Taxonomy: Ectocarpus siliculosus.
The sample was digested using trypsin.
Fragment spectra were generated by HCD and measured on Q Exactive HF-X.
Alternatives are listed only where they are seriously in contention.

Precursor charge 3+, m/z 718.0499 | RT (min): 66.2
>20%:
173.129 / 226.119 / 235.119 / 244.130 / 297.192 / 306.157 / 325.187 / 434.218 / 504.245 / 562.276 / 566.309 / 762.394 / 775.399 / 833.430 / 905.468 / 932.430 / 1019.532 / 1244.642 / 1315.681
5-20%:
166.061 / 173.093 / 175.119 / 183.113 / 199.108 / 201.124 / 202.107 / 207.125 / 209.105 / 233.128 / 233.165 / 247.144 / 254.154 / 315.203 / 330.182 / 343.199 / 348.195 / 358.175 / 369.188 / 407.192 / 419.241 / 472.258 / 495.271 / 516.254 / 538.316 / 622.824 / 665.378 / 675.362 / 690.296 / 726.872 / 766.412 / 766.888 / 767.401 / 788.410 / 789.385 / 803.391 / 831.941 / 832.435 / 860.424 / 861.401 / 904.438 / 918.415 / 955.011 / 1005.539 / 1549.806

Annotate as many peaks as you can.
[(173.093, "AT internal"), (173.129, "TV-CO internal"), (175.119, "y1"), (183.113, "TV-H2O internal"), (201.124, "TV internal"), (207.125, "PH-CO internal"), (209.105, "HA internal"), (226.119, "b3-H2O"), (235.119, "PH internal"), (244.130, "b3"), (247.144, "VF internal"), (306.157, "y2"), (315.203, "a4"), (325.187, "b4-H2O"), (343.199, "b4"), (419.241, "LPHA internal"), (434.218, "y4"), (472.258, "b5-H2O"), (495.271, "FLPH internal"), (562.276, "y5"), (622.824, "y12++"), (675.362, "y6"), (726.872, "y14++"), (762.394, "y7"), (766.888, "y15-NH3++"), (775.399, "y15++"), (831.941, "y16++"), (832.435, "y16++ M+1"), (833.430, "y8"), (905.468, "y17++"), (955.011, "y18++"), (1019.532, "y10"), (1244.642, "y12"), (1315.681, "y13")]

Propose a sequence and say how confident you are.
AATVFLPHAPQSVASLQGAMR
ID confidence: high

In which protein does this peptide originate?
Flagellar associated protein (Esi_0126_0019, D8LDT0), residues 323 to 343.

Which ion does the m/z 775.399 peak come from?
m/z 775.399 is labelled y15++, which refers to the last 15 residues (PHAPQSVASLQGAMR), charge 2+.

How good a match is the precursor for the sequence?
Error +0.9 ppm vs. calculated m/z 718.0492.

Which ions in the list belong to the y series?
y1, y2, y4, y5, y6, y7, y8, y10, y12, y13, y14, y15, y16, y17 and y18.